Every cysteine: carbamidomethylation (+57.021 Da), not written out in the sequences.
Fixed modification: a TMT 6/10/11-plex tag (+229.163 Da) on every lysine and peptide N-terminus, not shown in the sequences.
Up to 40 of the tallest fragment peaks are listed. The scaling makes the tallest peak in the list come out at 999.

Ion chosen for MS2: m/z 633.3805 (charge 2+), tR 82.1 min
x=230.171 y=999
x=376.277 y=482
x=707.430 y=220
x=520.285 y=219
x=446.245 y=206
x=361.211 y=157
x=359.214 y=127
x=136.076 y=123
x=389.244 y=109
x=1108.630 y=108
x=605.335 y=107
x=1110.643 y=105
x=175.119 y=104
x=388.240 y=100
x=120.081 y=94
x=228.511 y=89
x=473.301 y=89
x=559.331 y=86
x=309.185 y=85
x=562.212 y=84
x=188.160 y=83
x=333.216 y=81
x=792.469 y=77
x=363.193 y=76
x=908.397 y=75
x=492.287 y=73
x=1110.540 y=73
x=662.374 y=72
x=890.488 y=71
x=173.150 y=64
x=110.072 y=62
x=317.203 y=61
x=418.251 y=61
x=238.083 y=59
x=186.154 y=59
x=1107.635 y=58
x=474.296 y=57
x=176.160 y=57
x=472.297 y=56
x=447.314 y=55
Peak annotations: 376.277 -> y1 +K | 792.469 -> y5 | 361.211 -> b1 +M | 474.296 -> b2 +I | 662.374 -> b4 +TS | 890.488 -> b6 +LD | 333.216 -> a1 | 230.171 -> intact tag
Leading candidate: MITSLDK - 0.90
Mods: only the fixed ones
Elemental formula: C50[13C]8H102N10[15N]2O16S
Theoretical neutral mass: 1264.7467 Da
Intensity explained: 40%
Cleavages seen: 4 of 6
Organism: Saccharomyces cerevisiae
Neutral mass: 1264.746 Da

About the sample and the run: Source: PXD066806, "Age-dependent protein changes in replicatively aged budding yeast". Source species: Saccharomyces cerevisiae. The study asks which nuclear proteins change in abundance in the earliest stages of replicative aging in budding yeast. Nuclei from young daughter cells (about 0-2 generations) and moderately aged mother cells (about 6-7 generations) from mini-chemostat aging devices were compared by TMT proteomics, with 5 biological replicates per group multiplexed together. The sample: strain: BY4743 (diploid); material: isolated nuclei. Digested with trypsin. Instrument used: Q Exactive.